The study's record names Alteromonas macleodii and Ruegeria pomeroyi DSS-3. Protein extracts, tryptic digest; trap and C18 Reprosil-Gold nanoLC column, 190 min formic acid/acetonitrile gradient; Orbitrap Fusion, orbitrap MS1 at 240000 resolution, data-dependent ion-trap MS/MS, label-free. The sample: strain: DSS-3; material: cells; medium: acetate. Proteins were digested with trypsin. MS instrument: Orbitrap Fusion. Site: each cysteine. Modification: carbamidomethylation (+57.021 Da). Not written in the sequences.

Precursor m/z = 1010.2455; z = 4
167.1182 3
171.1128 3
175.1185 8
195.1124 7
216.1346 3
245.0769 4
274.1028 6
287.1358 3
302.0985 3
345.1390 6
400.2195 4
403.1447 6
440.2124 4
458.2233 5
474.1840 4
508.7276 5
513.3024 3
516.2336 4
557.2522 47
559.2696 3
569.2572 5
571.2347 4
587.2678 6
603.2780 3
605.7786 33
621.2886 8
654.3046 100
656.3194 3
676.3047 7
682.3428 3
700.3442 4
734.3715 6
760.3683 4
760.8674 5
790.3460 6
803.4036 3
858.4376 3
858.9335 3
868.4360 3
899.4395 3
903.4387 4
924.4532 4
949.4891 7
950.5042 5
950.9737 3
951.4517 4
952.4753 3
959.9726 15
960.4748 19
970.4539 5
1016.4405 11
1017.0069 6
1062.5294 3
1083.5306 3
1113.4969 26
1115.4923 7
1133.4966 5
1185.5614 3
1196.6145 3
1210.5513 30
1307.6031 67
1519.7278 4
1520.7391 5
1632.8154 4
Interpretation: IGATDYLSKPADATDITNALLATGDELPPPPENPMSADR, 90%
Elemental formula: C174H277N45O63S
Monoisotopic mass: 4036.9576 Da
Explained intensity: 84%
Bond coverage: 16 of 38
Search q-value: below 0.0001
Precursor neutral mass: 4036.953 Da
Fragment assignments: 167.1182 -> int(PP-CO), 171.1128 -> b2, 175.1185 -> y1, 195.1124 -> int(PP), 216.1346 -> int(SK), 245.0769 -> int(DE), 274.1028 -> int(TGD), 287.1358 -> int(TNA), 302.0985 -> int(GDE), 345.1390 -> int(GATD), 400.2195 -> int(ITNA), 403.1447 -> int(DATD), 440.2124 -> b5-H2O, 458.2233 -> b5, 508.7276 -> y9^2, 557.2522 -> y10^2, 571.2347 -> int(PADATD), 603.2780 -> b6-H2O, 605.7786 -> y11^2, 621.2886 -> b6, 654.3046 -> y12^2, 676.3047 -> y6, 734.3715 -> b7, 760.3683 -> b15^2, 760.8674 -> b15^2 13C, 790.3460 -> y7, 924.4532 -> b18^2, 949.4891 -> b9, 950.9737 -> b19-H2O^2, 951.4517 -> b19-NH3^2, 959.9726 -> b19^2, 960.4748 -> b19^2 13C, 1016.4405 -> y9, 1113.4969 -> y10, 1210.5513 -> y11, 1307.6031 -> y12, 1519.7278 -> b15, 1520.7391 -> b15 13C, 1632.8154 -> b16